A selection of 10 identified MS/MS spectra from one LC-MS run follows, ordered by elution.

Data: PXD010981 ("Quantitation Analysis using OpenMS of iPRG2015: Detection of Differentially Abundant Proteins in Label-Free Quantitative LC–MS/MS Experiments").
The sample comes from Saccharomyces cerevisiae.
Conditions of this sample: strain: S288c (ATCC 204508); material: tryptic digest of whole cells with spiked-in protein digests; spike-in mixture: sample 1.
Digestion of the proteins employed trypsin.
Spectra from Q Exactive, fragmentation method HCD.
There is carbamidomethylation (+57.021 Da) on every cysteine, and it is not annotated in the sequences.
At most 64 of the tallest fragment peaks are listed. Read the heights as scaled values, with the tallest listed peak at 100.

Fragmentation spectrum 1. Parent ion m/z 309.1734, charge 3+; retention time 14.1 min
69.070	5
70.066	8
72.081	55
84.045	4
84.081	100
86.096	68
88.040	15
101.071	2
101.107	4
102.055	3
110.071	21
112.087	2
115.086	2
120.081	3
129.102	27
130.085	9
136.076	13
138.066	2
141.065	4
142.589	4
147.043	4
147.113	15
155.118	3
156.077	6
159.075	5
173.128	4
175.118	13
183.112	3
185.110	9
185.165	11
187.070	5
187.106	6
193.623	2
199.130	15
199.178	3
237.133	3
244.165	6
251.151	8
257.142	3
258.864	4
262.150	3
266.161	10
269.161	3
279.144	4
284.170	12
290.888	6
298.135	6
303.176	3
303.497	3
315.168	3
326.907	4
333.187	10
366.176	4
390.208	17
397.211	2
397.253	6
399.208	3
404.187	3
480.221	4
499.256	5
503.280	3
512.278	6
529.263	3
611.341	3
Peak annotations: y1 +K 147.113, y2 +H 284.170, y2++ 142.589, y3 +L 397.253, y3++ 199.130, y4 +D 512.278, y5 +V 611.341, y7++ +AD 399.208, b3 +KAD 315.168, b5 +VD 529.263, b7++ +LH 390.208, y1-H2O 129.102, y1-NH3 130.085, y2-H2O 266.161, b2-NH3 183.112, b3-NH3 298.135, b4-NH3 397.211, a1 101.107, precursor-H2O+++ 303.176, precursor-NH3+++ 303.497, internal AD-CO 159.075, internal AD 187.070, internal LH 251.151, internal DLH 366.176, immonium V 72.081, immonium K-NH3 84.081, immonium L/I 86.096, immonium D 88.040, immonium H 110.071
ID: KADVDLHK, 0.99
Protein: Small ribosomal subunit protein uS13A (RPS18A, P0CX55)
Protein's organism: Saccharomyces cerevisiae
Order not fixed by the main ion series: A2-D3

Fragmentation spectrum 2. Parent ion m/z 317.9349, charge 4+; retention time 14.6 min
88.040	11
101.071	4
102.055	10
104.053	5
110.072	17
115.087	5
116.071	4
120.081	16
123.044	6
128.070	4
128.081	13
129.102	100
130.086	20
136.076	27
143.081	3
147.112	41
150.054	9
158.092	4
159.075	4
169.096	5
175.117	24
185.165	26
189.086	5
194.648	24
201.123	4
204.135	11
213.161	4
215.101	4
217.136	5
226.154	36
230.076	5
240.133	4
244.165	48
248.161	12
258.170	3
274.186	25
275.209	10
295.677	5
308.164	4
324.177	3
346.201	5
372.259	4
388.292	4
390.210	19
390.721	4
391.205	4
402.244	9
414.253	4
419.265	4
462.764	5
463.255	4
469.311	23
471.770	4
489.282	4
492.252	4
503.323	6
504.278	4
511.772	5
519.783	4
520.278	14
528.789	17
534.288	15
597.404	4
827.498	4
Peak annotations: y1 +K 147.112, y2 +P 244.165, y3 +K 372.259, y4 +P 469.311, y5 +K 597.404, y7 +TE 827.498, y7++ 414.253, y8++ +D 471.770, y9++ +N 528.789, b2 +IV 213.161, y1-H2O 129.102, y1-NH3 130.086, y2-H2O 226.154, y8-H2O++ 462.764, y8-NH3++ 463.255, y9-H2O++ 519.783, y9-NH3++ 520.278, b9-H2O++ 504.278, a2 185.165, immonium D 88.040, immonium E 102.055
ID: IVNDTEKPKPK, 0.99
Protein: Heat shock protein 42 (HSP42, Q12329)
Protein's organism: Saccharomyces cerevisiae
Order not fixed by the main ion series: I1-V2, T5-E6

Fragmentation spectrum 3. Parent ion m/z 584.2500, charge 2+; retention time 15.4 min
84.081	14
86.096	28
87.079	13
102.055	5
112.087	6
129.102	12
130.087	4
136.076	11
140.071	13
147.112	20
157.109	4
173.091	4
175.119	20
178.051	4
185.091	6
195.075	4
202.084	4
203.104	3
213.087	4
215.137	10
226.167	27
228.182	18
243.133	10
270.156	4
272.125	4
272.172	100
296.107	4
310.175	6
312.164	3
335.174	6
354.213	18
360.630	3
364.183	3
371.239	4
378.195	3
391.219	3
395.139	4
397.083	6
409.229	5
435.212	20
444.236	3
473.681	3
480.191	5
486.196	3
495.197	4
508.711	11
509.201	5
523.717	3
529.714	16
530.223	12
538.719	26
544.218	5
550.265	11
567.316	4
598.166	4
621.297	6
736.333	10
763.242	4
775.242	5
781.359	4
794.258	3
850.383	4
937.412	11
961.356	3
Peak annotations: y1 +K 147.112, y3 +GM 335.174, y5 +TN 550.265, y6 +A 621.297, y7 +D 736.333, y8 +N 850.383, y9 +S 937.412, y1-H2O 129.102, y1-NH3 130.087, b2-H2O 213.087, a1 102.055, a2 203.104, immonium K-NH3 84.081
ID: ETSNDATNGMK, 0.90
Protein: ADP-ribosylation factor guanine nucleotide-exchange factor SEC7 (SEC7, P11075)
Protein's organism: Saccharomyces cerevisiae
Order not fixed by the main ion series: E1-T2, T7-N8, G9-M10

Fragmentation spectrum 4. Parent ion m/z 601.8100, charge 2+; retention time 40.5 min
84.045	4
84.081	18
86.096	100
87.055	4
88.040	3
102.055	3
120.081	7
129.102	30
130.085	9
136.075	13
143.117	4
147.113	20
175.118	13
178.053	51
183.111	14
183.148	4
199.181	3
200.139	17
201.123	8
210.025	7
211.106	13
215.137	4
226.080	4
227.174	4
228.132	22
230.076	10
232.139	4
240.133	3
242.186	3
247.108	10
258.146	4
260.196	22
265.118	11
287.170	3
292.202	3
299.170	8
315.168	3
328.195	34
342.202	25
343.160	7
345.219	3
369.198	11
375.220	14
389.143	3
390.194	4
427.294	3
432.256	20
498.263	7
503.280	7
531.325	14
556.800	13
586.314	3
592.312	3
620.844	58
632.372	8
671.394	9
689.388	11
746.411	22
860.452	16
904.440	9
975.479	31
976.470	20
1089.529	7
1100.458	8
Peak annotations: y1 +R 175.118, y2 +G 232.139, y3 +L 345.219, y4 +S 432.256, y5 +V 531.325, y6 +T 632.372, y7 +G 689.388, y8 +G 746.411, y9 +N 860.452, y10 +D 975.479, y11 +N 1089.529, b2 +IN 228.132, b3 +D 343.160, y3-NH3 328.195, y7-H2O 671.394, b2-NH3 211.106, a2 200.139, a3 315.168, internal TV-H2O 183.111, internal TV 201.123, internal ND 230.076, immonium L/I 86.096, immonium N 87.055, immonium D 88.040
ID: INDNGGTVSLGR, 0.99
Protein: Protein phosphatase 2C homolog 4 (PTC4, P38089)
Protein's organism: Saccharomyces cerevisiae
Order not fixed by the main ion series: none

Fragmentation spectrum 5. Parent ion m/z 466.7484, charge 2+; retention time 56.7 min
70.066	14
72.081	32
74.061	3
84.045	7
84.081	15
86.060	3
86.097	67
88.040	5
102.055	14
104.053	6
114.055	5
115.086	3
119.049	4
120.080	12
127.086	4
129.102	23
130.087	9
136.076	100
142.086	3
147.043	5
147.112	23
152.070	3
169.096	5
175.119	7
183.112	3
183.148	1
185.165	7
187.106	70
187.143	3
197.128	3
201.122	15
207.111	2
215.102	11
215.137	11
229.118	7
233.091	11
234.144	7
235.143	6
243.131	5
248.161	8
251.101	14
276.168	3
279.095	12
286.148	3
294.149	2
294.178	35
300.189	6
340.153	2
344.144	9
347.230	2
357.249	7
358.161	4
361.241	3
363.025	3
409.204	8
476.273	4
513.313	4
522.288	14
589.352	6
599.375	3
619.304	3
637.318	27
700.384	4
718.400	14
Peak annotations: y1 +K 147.112, y2 +T 248.161, y3 +L 361.241, y4 +D 476.273, y5 +L 589.352, y6 +E 718.400, b2 +DV 215.102, b3 +E 344.144, y1-H2O 129.102, y1-NH3 130.087, y6-H2O 700.384, a1 88.040, a2 187.106, internal ELD 358.161, immonium V 72.081, immonium T 74.061, immonium E-H2O 84.045, immonium K-NH3 84.081, immonium L/I 86.097, immonium E 102.055
ID: DVELDLTK, 0.99
Protein: DNA mismatch repair protein MSH2 (MSH2, P25847)
Protein's organism: Saccharomyces cerevisiae
Order not fixed by the main ion series: D1-V2

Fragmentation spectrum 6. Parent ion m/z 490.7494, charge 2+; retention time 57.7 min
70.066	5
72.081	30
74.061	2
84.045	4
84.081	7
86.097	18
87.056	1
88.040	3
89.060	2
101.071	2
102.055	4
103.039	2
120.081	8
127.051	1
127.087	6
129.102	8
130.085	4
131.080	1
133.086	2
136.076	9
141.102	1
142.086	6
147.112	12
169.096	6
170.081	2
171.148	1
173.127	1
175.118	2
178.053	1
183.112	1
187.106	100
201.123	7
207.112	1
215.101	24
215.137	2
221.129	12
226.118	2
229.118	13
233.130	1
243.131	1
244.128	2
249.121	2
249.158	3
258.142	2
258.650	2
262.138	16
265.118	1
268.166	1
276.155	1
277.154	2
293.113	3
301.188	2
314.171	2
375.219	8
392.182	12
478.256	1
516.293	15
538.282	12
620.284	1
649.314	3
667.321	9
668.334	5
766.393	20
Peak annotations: y1 +K 147.112, y2 +D 262.138, y3 +L 375.219, y4 +Y 538.282, y5 +E 667.321, y6 +V 766.393, b2 +DV 215.101, b3 +V 314.171, y1-H2O 129.102, y1-NH3 130.085, y2-H2O 244.128, y5-H2O 649.314, a1 88.040, a2 187.106, internal VE-CO 201.123, internal VE 229.118, internal YL-CO 249.158, internal EY-CO 265.118, internal YL 277.154, internal EY 293.113, internal VEY 392.182, immonium V 72.081, immonium E-H2O 84.045, immonium K-NH3 84.081, immonium L/I 86.097, immonium E 102.055, immonium Y 136.076
ID: DVVEYLDK, 0.99
Protein: 26S proteasome regulatory subunit RPN8 (RPN8, Q08723)
Protein's organism: Saccharomyces cerevisiae
Order not fixed by the main ion series: D1-V2

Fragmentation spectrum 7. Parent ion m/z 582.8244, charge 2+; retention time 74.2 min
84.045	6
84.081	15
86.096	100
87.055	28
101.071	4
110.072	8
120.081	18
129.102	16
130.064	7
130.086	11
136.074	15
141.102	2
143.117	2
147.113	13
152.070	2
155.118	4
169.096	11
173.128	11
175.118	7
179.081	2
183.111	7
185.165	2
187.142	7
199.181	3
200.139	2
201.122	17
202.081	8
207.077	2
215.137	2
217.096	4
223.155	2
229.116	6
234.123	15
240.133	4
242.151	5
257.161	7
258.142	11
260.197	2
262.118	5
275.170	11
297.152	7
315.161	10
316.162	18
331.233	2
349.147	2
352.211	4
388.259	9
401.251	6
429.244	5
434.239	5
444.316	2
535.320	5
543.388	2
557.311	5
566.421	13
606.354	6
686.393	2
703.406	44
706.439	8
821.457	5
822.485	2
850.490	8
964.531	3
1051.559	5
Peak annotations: y1 +K 147.113, y2 +Q 275.170, y3 +I 388.259, y4 +F 535.320, y5 +A 606.354, y6 +P 703.406, y6++ 352.211, y7 +F 850.490, y8 +N 964.531, y9 +S 1051.559, b2 +LS 201.122, b3 +N 315.161, y1-H2O 129.102, y1-NH3 130.086, y2-H2O 257.161, y2-NH3 258.142, y6-NH3 686.393, b2-H2O 183.111, b3-H2O 297.152, a2 173.128, internal PA-CO 141.102, internal PA 169.096, internal SN 202.081, internal NF-CO 234.123, internal IQ 242.151, internal NF 262.118, internal FPA 316.162, internal SNF 349.147, immonium Q-NH3 84.045, immonium K-NH3 84.081, immonium L/I 86.096, immonium N 87.055, immonium Q 101.071, immonium F 120.081
ID: LSNFPAFIQK, 0.99
Protein: Protein CMS1 (CMS1, Q07897)
Protein's organism: Saccharomyces cerevisiae
Order not fixed by the main ion series: none

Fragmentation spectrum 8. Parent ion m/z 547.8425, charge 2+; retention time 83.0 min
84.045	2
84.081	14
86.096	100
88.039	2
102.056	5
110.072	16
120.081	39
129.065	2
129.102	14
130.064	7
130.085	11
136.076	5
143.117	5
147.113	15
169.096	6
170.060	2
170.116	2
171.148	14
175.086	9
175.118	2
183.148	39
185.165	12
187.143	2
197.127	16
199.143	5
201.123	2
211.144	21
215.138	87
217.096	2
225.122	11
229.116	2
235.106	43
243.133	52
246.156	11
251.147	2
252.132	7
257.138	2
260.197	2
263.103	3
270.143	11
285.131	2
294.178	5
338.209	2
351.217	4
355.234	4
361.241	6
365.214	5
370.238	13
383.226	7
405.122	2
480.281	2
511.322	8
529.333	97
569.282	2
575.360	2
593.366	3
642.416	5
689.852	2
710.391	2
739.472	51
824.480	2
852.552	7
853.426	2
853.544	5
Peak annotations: y1 +K 147.113, y2 +L 260.197, y3 +T 361.241, y5 +PA 529.333, y6 +I 642.416, y7 +P 739.472, y7++ 370.238, y8 +L 852.552, b2 +EI 243.133, y1-H2O 129.102, y1-NH3 130.085, y5-H2O 511.322, b2-H2O 225.122, b3-H2O 338.209, a1 102.056, a2 215.138, internal PA 169.096, internal LP-CO 183.148, internal LP 211.144, internal PAT-H2O 252.132, internal PAT 270.143, internal IPAT 383.226, internal PIPAT 480.281, internal PIPATL 593.366, immonium E-H2O 84.045, immonium K-NH3 84.081, immonium L/I 86.096
ID: EILPIPATLK, 0.99
Protein: MAP-homologous protein 1 (MHP1, P43638)
Protein's organism: Saccharomyces cerevisiae
Order not fixed by the main ion series: E1-I2, P6-A7

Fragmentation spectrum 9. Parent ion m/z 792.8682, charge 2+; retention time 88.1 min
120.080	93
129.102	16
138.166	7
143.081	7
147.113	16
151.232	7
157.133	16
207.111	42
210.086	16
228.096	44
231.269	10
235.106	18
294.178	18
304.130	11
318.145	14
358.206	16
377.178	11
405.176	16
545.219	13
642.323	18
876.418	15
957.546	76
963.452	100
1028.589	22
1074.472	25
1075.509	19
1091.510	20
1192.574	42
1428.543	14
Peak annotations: y1 +K 147.113, y2 +F 294.178, y5 +SNF 642.323, y7 +SF 876.418, y8 +S 963.452, y9 +Q 1091.510, y10 +T 1192.574, y1-H2O 129.102, y9-NH3 1074.472, b3-H2O 228.096, internal SF-CO 207.111, internal SF 235.106, internal FTQ 377.178, immonium F 120.080
ID: ASSFTQSSFSNFFK, 0.99
Protein: Uncharacterized protein YMR124W (YMR124W, P39523)
Protein's organism: Saccharomyces cerevisiae
Order not fixed by the main ion series: A1-F4, S8-F9, S10-F12

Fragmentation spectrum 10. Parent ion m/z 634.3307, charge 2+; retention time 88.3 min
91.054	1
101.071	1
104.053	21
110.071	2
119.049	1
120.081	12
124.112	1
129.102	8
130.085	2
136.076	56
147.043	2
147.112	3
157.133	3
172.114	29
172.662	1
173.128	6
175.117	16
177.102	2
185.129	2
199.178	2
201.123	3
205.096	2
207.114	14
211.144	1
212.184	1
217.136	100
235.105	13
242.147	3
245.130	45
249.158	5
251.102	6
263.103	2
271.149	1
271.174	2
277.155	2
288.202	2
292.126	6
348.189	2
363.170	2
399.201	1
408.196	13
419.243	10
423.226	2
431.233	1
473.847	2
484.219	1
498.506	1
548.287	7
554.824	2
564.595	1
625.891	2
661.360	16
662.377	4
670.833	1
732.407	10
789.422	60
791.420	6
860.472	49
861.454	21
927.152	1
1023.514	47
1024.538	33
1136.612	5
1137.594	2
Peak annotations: y1 +R 175.117, y2 +I 288.202, y3 +M 419.243, y4 +E 548.287, y5 +L 661.360, y6 +A 732.407, y7 +G 789.422, y8 +A 860.472, y9 +Y 1023.514, y10 +L 1136.612, b2 +ML 245.130, b3 +Y 408.196, y2-NH3 271.174, a2 217.136, internal AL-CO 157.133, internal AL 185.129, internal YA-CO 207.114, internal YA 235.105, internal GAL 242.147, internal LY-CO 249.158, internal LY 277.155, internal YAG 292.126, internal LYA 348.189, immonium M 104.053, immonium Y 136.076
ID: MLYAGALEMIR, 0.99
Protein: Protein AIM7 (AIM7, Q12156)
Protein's organism: Saccharomyces cerevisiae
Order not fixed by the main ion series: none